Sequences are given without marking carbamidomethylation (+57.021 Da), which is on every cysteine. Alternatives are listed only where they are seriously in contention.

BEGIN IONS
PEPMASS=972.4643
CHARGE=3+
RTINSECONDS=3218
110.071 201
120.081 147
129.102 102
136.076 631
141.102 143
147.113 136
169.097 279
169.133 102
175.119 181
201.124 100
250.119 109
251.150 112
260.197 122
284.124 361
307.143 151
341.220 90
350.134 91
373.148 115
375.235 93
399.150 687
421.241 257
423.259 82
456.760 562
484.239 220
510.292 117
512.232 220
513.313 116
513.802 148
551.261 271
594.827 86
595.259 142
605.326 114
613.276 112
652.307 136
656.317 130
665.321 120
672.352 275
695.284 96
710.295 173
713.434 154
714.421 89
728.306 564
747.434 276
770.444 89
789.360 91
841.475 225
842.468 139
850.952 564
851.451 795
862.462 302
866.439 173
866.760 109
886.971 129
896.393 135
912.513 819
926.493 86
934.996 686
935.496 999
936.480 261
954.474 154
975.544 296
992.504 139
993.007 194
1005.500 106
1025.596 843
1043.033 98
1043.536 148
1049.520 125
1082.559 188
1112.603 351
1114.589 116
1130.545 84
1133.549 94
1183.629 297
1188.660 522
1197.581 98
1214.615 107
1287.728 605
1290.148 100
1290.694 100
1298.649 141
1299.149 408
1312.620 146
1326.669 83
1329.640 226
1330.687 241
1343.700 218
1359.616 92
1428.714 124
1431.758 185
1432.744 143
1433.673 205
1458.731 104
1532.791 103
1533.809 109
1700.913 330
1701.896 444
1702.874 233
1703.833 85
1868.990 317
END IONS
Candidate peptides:
1) QAGIDRPFTLDDVQYM(+15.99)IFHTPFCK | 90%
Molecular formula: C132H195N33O38S2
Error: -2.5 ppm
Cleavages seen: 10 of 23
Protein match: Hydroxymethylglutaryl-CoA synthase, mitochondrial (HMGCS2, Q2KIE6)
Location: 283-306
Organism: Bos taurus
Neutral mass: 2914.371 Da
Ion assignments:
immonium Y: 136.076
y4: 551.261
b12: 1329.640
immonium H: 110.071
b10-NH3: 1082.559
y2: 307.143
immonium F: 120.081
b12-NH3: 1312.620
y1: 147.113
y5: 652.307
b12-H2O 2+: 656.317
y8: 1049.520
b13: 1428.714
b12 2+: 665.321
b11: 1214.615
y1-H2O: 129.102
b11-NH3: 1197.581
y10: 1359.616
y6: 789.360

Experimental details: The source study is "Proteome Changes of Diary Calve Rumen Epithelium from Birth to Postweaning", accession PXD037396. The sample analysed here came from Bos taurus. The digesting enzyme was trypsin. The peptide ions were fragmented by HCD; the mass spectrometer was Q Exactive HF.